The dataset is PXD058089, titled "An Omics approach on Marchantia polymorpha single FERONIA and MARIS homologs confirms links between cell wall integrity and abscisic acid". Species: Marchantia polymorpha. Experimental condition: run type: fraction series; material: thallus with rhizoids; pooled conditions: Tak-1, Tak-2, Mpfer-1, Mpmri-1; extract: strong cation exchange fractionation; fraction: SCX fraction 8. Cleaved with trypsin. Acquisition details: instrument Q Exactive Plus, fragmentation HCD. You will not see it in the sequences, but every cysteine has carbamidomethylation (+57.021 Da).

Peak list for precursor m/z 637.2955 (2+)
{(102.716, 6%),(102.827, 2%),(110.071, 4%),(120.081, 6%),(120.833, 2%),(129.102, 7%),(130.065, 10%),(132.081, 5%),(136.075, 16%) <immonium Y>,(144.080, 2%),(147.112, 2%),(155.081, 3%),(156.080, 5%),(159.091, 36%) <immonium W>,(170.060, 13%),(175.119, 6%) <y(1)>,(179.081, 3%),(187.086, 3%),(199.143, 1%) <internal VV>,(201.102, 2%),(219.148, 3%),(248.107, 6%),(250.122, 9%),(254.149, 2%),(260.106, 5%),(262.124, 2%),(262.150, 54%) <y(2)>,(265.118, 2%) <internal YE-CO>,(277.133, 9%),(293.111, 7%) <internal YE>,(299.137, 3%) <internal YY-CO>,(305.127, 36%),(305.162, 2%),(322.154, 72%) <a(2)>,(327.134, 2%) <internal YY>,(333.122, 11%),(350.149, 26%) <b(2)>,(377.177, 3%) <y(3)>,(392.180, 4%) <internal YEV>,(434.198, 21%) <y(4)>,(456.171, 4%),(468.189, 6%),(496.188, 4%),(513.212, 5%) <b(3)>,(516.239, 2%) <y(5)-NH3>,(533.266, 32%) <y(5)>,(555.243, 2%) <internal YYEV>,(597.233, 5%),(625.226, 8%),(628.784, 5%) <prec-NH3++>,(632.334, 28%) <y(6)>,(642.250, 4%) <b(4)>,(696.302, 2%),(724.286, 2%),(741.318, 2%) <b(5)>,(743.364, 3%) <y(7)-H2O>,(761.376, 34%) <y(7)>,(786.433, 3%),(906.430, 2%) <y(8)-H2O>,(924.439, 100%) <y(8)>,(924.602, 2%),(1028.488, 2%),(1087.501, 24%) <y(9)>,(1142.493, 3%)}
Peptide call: WYYEVVGDSR
Confidence in the match: 0.99
Elemental formula: C59H80N14O18
Calculated monoisotopic mass: 1272.5775 Da
Precursor error: -0.8 ppm
Matched intensity: 72%
Measured neutral mass: 1272.576 Da